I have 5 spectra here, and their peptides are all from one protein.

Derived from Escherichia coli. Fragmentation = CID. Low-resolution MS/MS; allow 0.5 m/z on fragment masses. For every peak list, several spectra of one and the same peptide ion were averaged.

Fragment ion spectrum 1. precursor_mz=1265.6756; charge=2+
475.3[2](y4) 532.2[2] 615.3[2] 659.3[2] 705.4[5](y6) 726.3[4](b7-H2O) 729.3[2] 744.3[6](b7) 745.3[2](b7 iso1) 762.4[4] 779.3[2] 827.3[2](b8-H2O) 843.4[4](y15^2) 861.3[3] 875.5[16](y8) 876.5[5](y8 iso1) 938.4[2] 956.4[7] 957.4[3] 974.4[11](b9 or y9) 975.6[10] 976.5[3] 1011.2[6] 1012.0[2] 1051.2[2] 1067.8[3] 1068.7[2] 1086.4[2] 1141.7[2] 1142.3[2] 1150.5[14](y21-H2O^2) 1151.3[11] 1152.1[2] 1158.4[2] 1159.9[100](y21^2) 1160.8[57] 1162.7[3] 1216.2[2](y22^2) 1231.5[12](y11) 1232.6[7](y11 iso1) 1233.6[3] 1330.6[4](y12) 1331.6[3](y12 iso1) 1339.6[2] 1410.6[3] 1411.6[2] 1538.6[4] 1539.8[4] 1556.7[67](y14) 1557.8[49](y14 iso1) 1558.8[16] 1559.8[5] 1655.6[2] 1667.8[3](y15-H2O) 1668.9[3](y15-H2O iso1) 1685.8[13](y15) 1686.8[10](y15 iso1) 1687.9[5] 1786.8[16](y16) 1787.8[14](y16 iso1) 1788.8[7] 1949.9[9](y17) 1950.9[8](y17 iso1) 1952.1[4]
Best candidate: VIPSIAYTEPEVAWVGLTEKEAK (confident)

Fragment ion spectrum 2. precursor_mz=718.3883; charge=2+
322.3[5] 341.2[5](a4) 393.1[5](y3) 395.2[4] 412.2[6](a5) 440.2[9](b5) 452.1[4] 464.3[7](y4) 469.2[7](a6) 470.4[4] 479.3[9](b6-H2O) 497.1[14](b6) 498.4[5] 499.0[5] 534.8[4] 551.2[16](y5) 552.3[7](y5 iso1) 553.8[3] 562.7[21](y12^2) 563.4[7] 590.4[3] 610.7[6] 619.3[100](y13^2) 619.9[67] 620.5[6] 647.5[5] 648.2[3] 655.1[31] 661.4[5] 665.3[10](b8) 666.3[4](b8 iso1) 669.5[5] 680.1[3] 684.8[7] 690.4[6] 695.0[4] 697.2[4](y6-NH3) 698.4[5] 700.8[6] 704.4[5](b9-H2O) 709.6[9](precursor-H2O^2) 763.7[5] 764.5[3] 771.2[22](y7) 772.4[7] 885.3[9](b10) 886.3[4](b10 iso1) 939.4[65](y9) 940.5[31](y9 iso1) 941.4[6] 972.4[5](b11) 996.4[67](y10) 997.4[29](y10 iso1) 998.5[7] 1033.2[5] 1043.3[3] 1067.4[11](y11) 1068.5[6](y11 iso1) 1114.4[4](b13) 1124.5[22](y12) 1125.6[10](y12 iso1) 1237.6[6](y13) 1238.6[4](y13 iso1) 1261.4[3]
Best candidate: VVLGAGPAGYSAAFR (confident)

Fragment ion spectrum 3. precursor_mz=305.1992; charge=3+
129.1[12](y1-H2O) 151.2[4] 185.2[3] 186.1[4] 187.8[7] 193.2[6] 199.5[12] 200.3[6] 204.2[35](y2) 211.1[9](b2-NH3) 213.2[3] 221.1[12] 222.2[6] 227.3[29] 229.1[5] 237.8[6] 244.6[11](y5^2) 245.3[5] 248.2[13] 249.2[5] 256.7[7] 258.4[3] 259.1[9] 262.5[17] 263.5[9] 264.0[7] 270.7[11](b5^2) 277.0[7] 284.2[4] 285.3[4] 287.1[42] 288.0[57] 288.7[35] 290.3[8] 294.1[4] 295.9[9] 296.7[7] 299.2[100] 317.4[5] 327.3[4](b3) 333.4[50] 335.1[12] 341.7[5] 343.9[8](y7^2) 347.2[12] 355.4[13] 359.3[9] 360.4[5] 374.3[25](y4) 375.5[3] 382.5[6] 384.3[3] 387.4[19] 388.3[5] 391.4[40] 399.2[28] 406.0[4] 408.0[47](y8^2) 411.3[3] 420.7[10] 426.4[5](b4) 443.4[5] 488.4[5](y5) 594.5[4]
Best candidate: VKVVNGLGK (confident)

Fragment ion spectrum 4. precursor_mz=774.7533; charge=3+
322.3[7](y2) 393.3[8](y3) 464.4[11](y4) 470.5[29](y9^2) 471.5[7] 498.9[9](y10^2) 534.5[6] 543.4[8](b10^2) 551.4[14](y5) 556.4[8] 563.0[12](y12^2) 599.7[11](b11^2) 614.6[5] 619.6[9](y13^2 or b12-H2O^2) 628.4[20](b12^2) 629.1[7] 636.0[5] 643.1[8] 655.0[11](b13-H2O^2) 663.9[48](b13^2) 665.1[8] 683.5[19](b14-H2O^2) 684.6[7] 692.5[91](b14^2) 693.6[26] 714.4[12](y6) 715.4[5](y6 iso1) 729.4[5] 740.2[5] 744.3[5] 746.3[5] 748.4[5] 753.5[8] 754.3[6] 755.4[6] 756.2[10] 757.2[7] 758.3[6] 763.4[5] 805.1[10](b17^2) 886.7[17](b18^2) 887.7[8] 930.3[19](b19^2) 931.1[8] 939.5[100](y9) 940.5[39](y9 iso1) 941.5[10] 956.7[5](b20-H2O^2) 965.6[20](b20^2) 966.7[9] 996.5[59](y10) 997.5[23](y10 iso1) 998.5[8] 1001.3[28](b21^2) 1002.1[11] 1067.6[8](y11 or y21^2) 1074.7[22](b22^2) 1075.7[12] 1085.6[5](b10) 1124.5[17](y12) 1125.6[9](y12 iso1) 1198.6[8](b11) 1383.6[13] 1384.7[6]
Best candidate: STEIKTQVVVLGAGPAGYSAAFR (confident)

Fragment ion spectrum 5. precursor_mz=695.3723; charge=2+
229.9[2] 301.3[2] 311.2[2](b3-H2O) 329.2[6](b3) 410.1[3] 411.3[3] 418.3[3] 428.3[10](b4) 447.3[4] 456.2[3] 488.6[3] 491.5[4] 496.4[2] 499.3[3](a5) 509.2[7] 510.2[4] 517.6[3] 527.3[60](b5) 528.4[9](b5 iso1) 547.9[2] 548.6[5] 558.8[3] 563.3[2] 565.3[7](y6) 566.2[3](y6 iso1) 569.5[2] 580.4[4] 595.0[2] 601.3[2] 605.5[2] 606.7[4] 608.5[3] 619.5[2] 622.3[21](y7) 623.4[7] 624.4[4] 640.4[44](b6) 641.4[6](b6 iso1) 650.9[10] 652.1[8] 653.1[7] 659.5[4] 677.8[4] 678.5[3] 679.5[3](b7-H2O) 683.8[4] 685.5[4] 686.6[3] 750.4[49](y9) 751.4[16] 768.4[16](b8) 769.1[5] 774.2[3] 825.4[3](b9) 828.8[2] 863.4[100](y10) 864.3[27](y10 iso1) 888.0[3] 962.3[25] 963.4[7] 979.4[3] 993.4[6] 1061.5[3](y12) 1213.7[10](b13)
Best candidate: TQVVVLGAGPAGYSA (confident)

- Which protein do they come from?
  Dihydrolipoyl dehydrogenase (lpdA, P0A9P0).

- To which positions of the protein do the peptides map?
  STEIKTQVVVLGAGPAGYSAAFR (2-24), TQVVVLGAGPAGYSA (7-21), VVLGAGPAGYSAAFR (10-24), VKVVNGLGK (110-118), VIPSIAYTEPEVAWVGLTEKEAK (346-368).

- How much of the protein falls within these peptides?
  They account for 55 of the protein's 474 residues (12%).